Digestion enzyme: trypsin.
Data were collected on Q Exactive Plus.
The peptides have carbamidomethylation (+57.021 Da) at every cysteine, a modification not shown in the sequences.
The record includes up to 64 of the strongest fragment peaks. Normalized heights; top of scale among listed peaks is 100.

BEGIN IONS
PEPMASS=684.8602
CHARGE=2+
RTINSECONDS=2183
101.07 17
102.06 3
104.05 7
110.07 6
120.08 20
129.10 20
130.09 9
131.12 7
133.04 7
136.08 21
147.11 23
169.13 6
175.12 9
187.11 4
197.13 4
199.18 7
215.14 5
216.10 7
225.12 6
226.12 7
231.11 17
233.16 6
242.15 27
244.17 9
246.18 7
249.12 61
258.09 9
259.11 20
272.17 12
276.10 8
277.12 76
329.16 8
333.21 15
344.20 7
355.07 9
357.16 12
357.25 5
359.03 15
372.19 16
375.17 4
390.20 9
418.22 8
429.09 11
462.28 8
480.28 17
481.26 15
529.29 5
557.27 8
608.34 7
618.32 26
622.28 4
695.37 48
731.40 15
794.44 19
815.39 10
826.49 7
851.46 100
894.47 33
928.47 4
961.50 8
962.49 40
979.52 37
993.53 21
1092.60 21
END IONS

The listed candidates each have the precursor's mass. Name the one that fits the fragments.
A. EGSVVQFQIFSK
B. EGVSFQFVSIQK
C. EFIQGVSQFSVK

Answer: C, EFIQGVSQFSVK.

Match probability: 99%
Ion assignments: 101.07 Q immonium, 102.06 a1, 120.08 F immonium, 129.10 y1-H2O, 130.09 y1-NH3, 147.11 y1, 187.11 internal VS, 216.10 internal SQ, 242.15 internal IQ, 246.18 y2, 249.12 a2, 259.11 b2-H2O, 277.12 b2, 333.21 y3, 372.19 b3-H2O, 390.20 b3, 480.28 y4, 481.26 y9-H2O^2, 557.27 b5-H2O, 608.34 y5, 695.37 y6, 794.44 y7, 851.46 y8, 962.49 y9-NH3, 979.52 y9, 1092.60 y10